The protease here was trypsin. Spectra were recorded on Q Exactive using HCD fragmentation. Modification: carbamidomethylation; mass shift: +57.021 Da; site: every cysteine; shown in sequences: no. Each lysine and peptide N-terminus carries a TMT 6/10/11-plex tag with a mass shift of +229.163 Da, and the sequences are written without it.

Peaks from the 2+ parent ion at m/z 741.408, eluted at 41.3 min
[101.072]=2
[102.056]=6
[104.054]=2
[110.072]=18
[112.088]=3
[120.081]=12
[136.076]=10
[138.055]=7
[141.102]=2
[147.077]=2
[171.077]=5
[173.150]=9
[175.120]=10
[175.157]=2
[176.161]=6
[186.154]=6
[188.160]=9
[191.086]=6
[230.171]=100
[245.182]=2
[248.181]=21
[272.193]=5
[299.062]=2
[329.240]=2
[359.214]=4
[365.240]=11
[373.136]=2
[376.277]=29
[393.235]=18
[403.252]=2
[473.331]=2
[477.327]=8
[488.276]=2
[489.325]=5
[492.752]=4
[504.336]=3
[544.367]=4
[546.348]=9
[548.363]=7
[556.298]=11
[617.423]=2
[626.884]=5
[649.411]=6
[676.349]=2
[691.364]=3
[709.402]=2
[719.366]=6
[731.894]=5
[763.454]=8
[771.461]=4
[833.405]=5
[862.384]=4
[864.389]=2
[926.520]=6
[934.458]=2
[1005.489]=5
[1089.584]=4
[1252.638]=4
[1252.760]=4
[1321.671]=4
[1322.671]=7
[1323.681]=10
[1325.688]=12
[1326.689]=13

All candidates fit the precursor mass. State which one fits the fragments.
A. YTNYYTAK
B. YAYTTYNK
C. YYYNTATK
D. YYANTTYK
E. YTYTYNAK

Option C. Ion matches (b and y): 5 for A, 3 for B, 13 for C, 5 for D and 3 for E.

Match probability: 99%
Annotation:
m/z 136.076: imm(Y)
m/z 230.171: intact tag
m/z 365.240: a1
m/z 376.277: y1
m/z 393.235: b1
m/z 477.327: y2
m/z 548.363: y3
m/z 556.298: b2
m/z 649.411: y4
m/z 691.364: a3
m/z 719.366: b3
m/z 763.454: y5
m/z 833.405: b4
m/z 926.520: y6
m/z 934.458: b5
m/z 1005.489: b6
m/z 1089.584: y7